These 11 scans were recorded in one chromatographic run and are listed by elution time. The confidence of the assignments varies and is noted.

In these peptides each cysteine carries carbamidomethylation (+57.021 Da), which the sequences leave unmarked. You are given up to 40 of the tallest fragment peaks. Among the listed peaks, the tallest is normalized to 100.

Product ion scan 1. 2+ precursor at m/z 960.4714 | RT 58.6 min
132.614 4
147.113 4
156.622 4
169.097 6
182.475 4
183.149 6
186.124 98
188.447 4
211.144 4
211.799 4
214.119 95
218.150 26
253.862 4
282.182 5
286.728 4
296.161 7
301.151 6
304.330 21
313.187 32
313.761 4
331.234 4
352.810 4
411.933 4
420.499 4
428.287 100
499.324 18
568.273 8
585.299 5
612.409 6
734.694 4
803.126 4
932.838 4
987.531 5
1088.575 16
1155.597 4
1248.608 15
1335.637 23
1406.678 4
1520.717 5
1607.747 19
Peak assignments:
* 147.113 = y1
* 218.150 = y2
* 331.234 = y3
* 428.287 = y4
* 499.324 = y5
* 612.409 = y6
* 987.531 = y9
* 1088.575 = y10
* 1248.608 = y11
* 1335.637 = y12
* 1406.678 = y13
* 1520.717 = y14
* 1607.747 = y15
* 214.119 = b2
* 313.187 = b3
* 585.299 = b6
* 296.161 = b3-NH3
* 568.273 = b6-NH3
* 186.124 = a2
* 169.097 = int AP
* 183.149 = int PL-CO
* 211.144 = int PL
* 282.182 = int LAP
* 301.151 = int VSN
Match: NVVSNASCTTNCLAPLAK, probability 0.99
Cleavages seen: 14 of 17 | Cleavage: one end was not made by the enzyme

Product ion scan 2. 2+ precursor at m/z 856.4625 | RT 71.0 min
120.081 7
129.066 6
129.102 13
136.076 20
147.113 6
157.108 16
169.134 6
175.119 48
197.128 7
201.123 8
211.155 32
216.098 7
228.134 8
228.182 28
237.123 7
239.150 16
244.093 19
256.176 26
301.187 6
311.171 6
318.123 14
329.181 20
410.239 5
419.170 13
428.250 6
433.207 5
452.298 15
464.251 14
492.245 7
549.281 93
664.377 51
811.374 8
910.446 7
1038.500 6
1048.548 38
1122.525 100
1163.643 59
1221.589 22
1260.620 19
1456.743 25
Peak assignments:
* 175.119 = y1
* 549.281 = y4
* 1048.548 = y9
* 1260.620 = y11
* 1456.743 = y13
* 256.176 = b2
* 452.298 = b4
* 664.377 = b6
* 1163.643 = b11
* 157.108 = y1-H2O
* 318.123 = y2-NH3
* 419.170 = y3-NH3
* 239.150 = b2-NH3
* 228.182 = a2
* 169.134 = int VP-CO
* 197.128 = int VP
Match: RVPVPDVSVVDLTCR, probability 0.90
Cleavages seen: 5 of 14 | Cleavage: one end was not made by the enzyme

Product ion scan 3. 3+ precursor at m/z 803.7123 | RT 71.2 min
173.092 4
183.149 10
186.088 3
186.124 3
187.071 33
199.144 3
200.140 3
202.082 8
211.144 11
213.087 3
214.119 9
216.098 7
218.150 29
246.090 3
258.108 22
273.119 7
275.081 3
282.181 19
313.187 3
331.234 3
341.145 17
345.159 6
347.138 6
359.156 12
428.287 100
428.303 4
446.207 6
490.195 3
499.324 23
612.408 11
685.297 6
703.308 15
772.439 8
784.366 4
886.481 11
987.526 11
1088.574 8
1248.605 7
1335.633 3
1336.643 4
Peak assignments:
* 218.150 = y2
* 331.234 = y3
* 428.287 = y4
* 499.324 = y5
* 612.408 = y6
* 772.439 = y7
* 886.481 = y8
* 987.526 = y9
* 1088.574 = y10
* 1248.605 = y11
* 1335.633 = y12
* 187.071 = b2
* 258.108 = b3
* 359.156 = b4
* 490.195 = b5
* 703.308 = b7
* 200.140 = y2-H2O
* 341.145 = b4-H2O
* 685.297 = b7-H2O
* 784.366 = b8-H2O
* 173.092 = int AT
* 183.149 = int PL-CO
* 186.088 = int NA
* 186.124 = int NV-CO
* 199.144 = int VV
* 202.082 = int SN
* 211.144 = int PL
* 214.119 = int NV
* 216.098 = int TN
* 246.090 = int MN
* 273.119 = int SNA
* 275.081 = int NC
* 282.181 = int LAP
* 313.187 = int NVV
* 345.159 = int MNV
* 347.138 = int TMN
* 446.207 = int TMNV
* 1336.643 = y12 13C
Match: DAATMNVVSNASCTTNCLAPLAK, probability 0.99
Cleavages seen: 16 of 22 | Cleavage: one end was not made by the enzyme

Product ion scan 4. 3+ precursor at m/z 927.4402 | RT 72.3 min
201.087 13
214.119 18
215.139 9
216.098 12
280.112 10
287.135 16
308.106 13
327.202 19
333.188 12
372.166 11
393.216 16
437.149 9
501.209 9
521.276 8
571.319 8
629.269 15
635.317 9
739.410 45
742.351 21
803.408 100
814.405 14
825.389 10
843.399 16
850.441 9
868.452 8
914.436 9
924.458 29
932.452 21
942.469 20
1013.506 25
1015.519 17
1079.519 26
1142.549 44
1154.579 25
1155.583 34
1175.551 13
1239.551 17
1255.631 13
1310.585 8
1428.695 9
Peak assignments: none made
Match: unassigned

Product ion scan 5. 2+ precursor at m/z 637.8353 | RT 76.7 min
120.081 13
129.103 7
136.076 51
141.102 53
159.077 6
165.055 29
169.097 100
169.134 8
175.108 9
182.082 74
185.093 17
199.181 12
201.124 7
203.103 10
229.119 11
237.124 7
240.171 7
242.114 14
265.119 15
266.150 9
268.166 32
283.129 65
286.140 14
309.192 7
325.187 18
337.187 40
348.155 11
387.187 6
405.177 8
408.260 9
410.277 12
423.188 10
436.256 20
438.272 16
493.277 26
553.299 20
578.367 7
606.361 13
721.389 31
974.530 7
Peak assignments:
* 182.082 = y1
* 283.129 = y2
* 169.097 = b2
* 266.150 = b3
* 337.187 = b4
* 436.256 = b5
* 493.277 = b6
* 606.361 = b7
* 721.389 = b8
* 265.119 = y2-H2O
* 423.188 = y4-H2O
* 974.530 = b11-H2O
* 141.102 = a2
* 309.192 = a4
* 408.260 = a5
* 578.367 = a7
* 159.077 = int GT
* 175.108 = int TT-CO
* 185.093 = int TT-H2O
* 201.124 = int ID-CO
* 203.103 = int TT
* 229.119 = int ID
* 268.166 = int PAV
* 286.140 = int GID
* 325.187 = int PAVG
* 387.187 = int DLGT
* 438.272 = int PAVGI
* 553.299 = int PAVGID
* 136.076 = Imm-Y
Match: PAPAVGIDLGTTY, probability 0.99
Cleavages seen: 9 of 12 | Cleavage: one end was not made by the enzyme

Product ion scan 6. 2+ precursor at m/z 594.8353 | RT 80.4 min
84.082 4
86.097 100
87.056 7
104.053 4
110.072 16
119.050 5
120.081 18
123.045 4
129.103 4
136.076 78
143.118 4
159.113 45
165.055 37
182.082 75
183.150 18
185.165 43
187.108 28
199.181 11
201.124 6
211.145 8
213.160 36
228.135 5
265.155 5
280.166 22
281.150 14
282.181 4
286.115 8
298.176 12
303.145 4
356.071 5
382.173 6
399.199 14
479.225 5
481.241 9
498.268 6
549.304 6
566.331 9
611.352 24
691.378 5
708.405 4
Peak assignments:
* 182.082 = y1
* 281.150 = y2
* 213.160 = b2
* 611.352 = b6
* 708.405 = b7
* 691.378 = b7-NH3
* 185.165 = a2
* 159.113 = int SV-CO
* 183.150 = int PI-CO
* 187.108 = int SV
* 201.124 = int IS
* 211.145 = int PI
* 228.135 = int IN
* 280.166 = int PIS-H2O
* 286.115 = int NGN
* 298.176 = int PIS
* 399.199 = int INGN
* 86.097 = Imm-L/I
* 87.056 = Imm-N
* 136.076 = Imm-Y
Match: LVINGNPISVY, probability 0.99
Cleavages seen: 5 of 10 | Cleavage: one end was not made by the enzyme

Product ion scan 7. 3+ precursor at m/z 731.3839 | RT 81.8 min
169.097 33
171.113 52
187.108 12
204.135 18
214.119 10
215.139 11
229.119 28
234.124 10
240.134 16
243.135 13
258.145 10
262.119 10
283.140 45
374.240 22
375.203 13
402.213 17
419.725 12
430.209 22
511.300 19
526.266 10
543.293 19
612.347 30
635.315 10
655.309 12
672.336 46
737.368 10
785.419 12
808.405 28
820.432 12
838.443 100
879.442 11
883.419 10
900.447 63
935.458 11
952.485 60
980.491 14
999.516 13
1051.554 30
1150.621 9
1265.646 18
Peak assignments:
* 204.135 = y2
* 374.240 = y4
* 511.300 = y5
* 612.347 = y6
* 838.443 = y8
* 419.725 = y8++
* 952.485 = y9
* 1051.554 = y10
* 1150.621 = y11
* 1265.646 = y12
* 240.134 = b3
* 187.108 = y2-NH3
* 820.432 = y8-H2O
* 935.458 = y9-NH3
* 169.097 = int AP
* 171.113 = int GL
* 214.119 = int VN
* 215.139 = int LE-CO
* 229.119 = int ID
* 234.124 = int NF-CO
* 243.135 = int LE
* 262.119 = int NF
* 283.140 = int PAN
* 375.203 = int NFL
* 430.209 = int PANF
* 543.293 = int PANFL
* 635.315 = int PETHGL
* 672.336 = int PANFLE
Match: AAPANFLEIDVVNPETHGLGK, probability 0.98
Cleavages seen: 10 of 20 | Cleavage: one end was not made by the enzyme

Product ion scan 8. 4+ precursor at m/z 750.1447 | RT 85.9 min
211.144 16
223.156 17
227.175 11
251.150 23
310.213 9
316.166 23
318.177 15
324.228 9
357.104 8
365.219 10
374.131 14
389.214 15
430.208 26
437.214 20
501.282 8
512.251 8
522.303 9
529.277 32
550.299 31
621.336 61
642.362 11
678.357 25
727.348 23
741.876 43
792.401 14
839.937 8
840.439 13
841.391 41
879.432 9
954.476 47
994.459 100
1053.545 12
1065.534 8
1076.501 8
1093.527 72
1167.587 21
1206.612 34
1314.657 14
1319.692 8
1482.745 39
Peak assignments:
* 318.177 = y3
* 389.214 = y4
* 727.348 = y8
* 841.391 = y9
* 954.476 = y10
* 1053.545 = y11
* 1167.587 = y12
* 1314.657 = y13
* 1482.745 = y15
* 741.876 = y15++
* 839.937 = y17++
* 251.150 = b2
* 437.214 = b4
* 550.299 = b5
* 621.336 = b6
* 678.357 = b7
* 792.401 = b8
* 879.432 = b9
* 994.459 = b10
* 1093.527 = b11
* 1206.612 = b12
* 1319.692 = b13
* 1076.501 = b11-NH3
* 223.156 = a2
* 522.303 = a5
* 1065.534 = a11
* 211.144 = int LP
* 227.175 = int IL
* 310.213 = int LPV
* 316.166 = int PAF
* 324.228 = int ILP
* 365.219 = int PVPA
* 374.131 = int GNSN[Deamidated]
* 430.208 = int PAFN
* 529.277 = int PAFNV
* 642.362 = int PAFNVI
* 840.439 = y17++ 13C
Match: HIADLAGNSN[Deamidated]VILPVPAFNVINGGSHAGNK, probability 0.90
Cleavages seen: 20 of 29

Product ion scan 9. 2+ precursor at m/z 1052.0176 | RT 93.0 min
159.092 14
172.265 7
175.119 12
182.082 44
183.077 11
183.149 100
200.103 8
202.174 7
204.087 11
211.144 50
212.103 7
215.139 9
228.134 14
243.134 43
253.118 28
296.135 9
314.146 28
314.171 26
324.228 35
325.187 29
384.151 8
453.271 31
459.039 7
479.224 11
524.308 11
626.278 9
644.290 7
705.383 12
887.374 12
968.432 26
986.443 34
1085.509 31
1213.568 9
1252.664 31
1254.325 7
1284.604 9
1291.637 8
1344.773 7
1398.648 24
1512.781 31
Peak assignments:
* 182.082 = y1
* 253.118 = y2
* 705.383 = y6
* 644.290 = b7
* 887.374 = b9
* 986.443 = b10
* 1085.509 = b11
* 1213.568 = b12
* 1284.604 = b13
* 1398.648 = b14
* 384.151 = b5-H2O
* 626.278 = b7-H2O
* 968.432 = b10-H2O
* 314.146 = int QAN
* 314.171 = int LEA
* 324.228 = int PIL
* 325.187 = int NPI
* 453.271 = int PILE
* 524.308 = int PILEA
Match: EGAGSLEDQVVQANPILEAY, probability 0.90
Cleavages seen: 9 of 19 | Cleavage: one end was not made by the enzyme

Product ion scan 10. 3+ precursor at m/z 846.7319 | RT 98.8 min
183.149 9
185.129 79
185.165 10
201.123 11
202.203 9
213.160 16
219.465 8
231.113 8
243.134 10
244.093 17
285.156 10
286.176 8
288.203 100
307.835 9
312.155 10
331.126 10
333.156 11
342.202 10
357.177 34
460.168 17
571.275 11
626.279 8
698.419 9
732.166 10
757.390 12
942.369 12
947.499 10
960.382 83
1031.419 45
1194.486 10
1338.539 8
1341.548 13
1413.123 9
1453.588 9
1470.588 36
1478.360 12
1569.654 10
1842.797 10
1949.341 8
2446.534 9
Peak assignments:
* 331.126 = y5++
* 960.382 = y7
* 1031.419 = y8
* 1194.486 = y9
* 1341.548 = y10
* 1470.588 = y11
* 1569.654 = y12
* 185.129 = b2
* 286.176 = b3
* 626.279 = b6-H2O
* 185.165 = int LV-CO
* 213.160 = int LV
* 243.134 = int EL
* 244.093 = int NE
* 342.202 = int ELV
* 357.177 = int NEL
* 460.168 = int TDNE
Match: AITDNELVLVEFYAP[Oxidation]WCGHCK, probability 0.15 or AITDNELVLVEFYAPW[Oxidation]CGHCK, probability 0.10 or AITDNELVLVEFYAPWCGH[Oxidation]CK, probability 0.10 or something unlisted, probability 0.65

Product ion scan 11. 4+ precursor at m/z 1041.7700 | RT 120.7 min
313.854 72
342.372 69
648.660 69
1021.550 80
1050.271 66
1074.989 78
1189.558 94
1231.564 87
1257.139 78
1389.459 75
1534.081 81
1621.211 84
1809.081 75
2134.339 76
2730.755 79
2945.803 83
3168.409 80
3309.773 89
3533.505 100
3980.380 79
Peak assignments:
* 1021.550 = y9
* 1189.558 = y21++
* 1231.564 = b12
Match: QVMDSGQLVSDALVVELIDDNLSKPECANGFLLDGFPR at M+2, probability 0.45 or something unlisted, probability 0.55

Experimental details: Peptides were generated by digestion with trypsin. MS instrument: Q Exactive.